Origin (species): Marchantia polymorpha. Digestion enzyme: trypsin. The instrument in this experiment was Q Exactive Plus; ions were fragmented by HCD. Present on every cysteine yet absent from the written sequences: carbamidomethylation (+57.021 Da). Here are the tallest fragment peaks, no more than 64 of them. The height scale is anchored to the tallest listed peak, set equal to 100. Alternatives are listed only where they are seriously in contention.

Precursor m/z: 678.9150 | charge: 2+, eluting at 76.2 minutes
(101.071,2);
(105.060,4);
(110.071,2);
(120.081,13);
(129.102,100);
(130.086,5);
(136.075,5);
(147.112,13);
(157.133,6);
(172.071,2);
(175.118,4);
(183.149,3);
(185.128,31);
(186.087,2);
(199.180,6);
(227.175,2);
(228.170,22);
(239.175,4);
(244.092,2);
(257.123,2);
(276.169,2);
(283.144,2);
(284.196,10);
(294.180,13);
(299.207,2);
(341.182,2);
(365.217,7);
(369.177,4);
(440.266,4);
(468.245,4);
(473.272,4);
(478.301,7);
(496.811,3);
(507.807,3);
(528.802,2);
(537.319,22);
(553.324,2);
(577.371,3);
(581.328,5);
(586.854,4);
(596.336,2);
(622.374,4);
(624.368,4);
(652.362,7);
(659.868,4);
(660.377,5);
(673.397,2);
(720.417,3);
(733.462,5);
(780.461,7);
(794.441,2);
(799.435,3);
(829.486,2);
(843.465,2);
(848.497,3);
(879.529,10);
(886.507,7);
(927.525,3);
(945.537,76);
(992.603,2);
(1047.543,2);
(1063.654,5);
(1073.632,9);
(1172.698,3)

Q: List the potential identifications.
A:
#1 LAVKPDGVVLAFK - almost certain

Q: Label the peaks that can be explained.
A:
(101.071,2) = unknown;
(105.060,4) = unknown;
(110.071,2) = unknown;
(120.081,13) = F immonium;
(129.102,100) = y1-H2O;
(130.086,5) = y1-NH3;
(136.075,5) = unknown;
(147.112,13) = y1;
(157.133,6) = a2;
(172.071,2) = unknown;
(175.118,4) = unknown;
(183.149,3) = unknown;
(185.128,31) = b2;
(186.087,2) = unknown;
(199.180,6) = unknown;
(227.175,2) = unknown;
(228.170,22) = internal VK;
(239.175,4) = unknown;
(244.092,2) = unknown;
(257.123,2) = unknown;
(276.169,2) = y2-H2O;
(283.144,2) = unknown;
(284.196,10) = b3;
(294.180,13) = y2;
(299.207,2) = internal AVK;
(341.182,2) = internal KPD;
(365.217,7) = y3;
(369.177,4) = internal PDGV;
(440.266,4) = b9++;
(468.245,4) = internal PDGVV;
(473.272,4) = y9++;
(478.301,7) = y4;
(496.811,3) = b10++;
(507.807,3) = unknown;
(528.802,2) = y10-NH3++;
(537.319,22) = y10++;
(553.324,2) = unknown;
(577.371,3) = y5;
(581.328,5) = internal PDGVVL;
(586.854,4) = y11++;
(596.336,2) = unknown;
(622.374,4) = y12++;
(624.368,4) = b6;
(652.362,7) = unknown;
(659.868,4) = unknown;
(660.377,5) = unknown;
(673.397,2) = unknown;
(720.417,3) = unknown;
(733.462,5) = y7;
(780.461,7) = b8;
(794.441,2) = unknown;
(799.435,3) = unknown;
(829.486,2) = unknown;
(843.465,2) = unknown;
(848.497,3) = unknown;
(879.529,10) = b9;
(886.507,7) = unknown;
(927.525,3) = y9-H2O;
(945.537,76) = y9;
(992.603,2) = b10;
(1047.543,2) = unknown;
(1063.654,5) = b11;
(1073.632,9) = y10;
(1172.698,3) = y11

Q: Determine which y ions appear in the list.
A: y1, y2, y3, y4, y5, y7, y9, y10, y11 and y12.

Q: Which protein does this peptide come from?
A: Ricin B lectin domain-containing protein (AXG93_209s1330, A0A176VHH5), residues 53 to 65.

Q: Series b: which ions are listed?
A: b2, b3, b6, b8, b9, b10 and b11.

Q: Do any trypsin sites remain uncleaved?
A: It has none.